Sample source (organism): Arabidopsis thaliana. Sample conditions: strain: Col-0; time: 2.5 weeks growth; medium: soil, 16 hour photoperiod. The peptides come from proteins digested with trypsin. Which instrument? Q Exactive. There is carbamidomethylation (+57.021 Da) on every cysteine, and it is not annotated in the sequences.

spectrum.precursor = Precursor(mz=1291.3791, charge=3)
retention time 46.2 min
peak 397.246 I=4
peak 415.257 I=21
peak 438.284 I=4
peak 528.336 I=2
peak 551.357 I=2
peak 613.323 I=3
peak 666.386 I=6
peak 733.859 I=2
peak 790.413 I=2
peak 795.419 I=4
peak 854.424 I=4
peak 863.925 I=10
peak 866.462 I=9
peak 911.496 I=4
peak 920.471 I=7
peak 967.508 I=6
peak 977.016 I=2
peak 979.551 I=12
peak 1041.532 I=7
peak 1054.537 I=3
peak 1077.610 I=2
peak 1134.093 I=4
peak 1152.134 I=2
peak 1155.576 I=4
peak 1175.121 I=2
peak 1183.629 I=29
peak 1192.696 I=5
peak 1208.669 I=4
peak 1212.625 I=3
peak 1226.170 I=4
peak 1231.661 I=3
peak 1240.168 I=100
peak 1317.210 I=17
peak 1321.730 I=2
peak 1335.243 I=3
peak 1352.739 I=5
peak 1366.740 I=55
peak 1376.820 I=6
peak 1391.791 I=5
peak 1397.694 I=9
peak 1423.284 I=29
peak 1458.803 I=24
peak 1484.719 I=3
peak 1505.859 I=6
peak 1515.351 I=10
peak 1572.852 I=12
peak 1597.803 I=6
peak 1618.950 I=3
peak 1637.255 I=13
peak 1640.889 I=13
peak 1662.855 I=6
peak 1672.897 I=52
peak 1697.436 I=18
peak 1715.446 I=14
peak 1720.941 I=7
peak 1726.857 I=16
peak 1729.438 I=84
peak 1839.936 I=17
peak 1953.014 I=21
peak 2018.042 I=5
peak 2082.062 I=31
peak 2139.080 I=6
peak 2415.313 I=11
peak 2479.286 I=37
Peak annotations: 415.257 [y4], 528.336 [y5 +I], 854.424 [b9], 967.508 [b10 +I], 1054.537 [b11 +S], 1155.576 [b12 +T], 1397.694 [b16], 1484.719 [b17 +S], 1597.803 [b18 +L], 1726.857 [b19 +E], 863.925 [b19++], 1839.936 [b20 +L], 920.471 [b20++], 1953.014 [b21 +L], 977.016 [b21++], 2082.062 [b22 +E], 1041.532 [b22++], 2139.080 [b23 +G], 1134.093 [b24++ +K], 1183.629 [b25++ +V], 1240.168 [b26++ +L], 1317.210 [b28++ +PG], 1366.740 [b29++ +V], 1423.284 [b30++ +I], 1458.803 [b31++ +A], 1515.351 [b32++ +L], 1572.852 [b33++ +D], 1672.897 [b35++ +EA], 1729.438 [b36++ +I], 397.246 [y4-H2O], 733.859 [b17-H2O++], 1662.855 [b19-CH4SO], 1175.121 [b25-NH3++], 1231.661 [b26-NH3++], 1720.941 [b36-NH3++], 551.357 [internal-PGVIAL]
Candidates: {"VGVAGVM(ox)SHISTGGGASLELLEGKVLPGVIALDEAIPVTV": "confident, 99%"}
Mass error: +3.6 ppm | Bonds covered: 23 of 39 | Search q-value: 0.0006 | Organism: Arabidopsis thaliana | Order taken from the database: V1-H9, G13-A16, P27-G28, E34-A35, P37-V40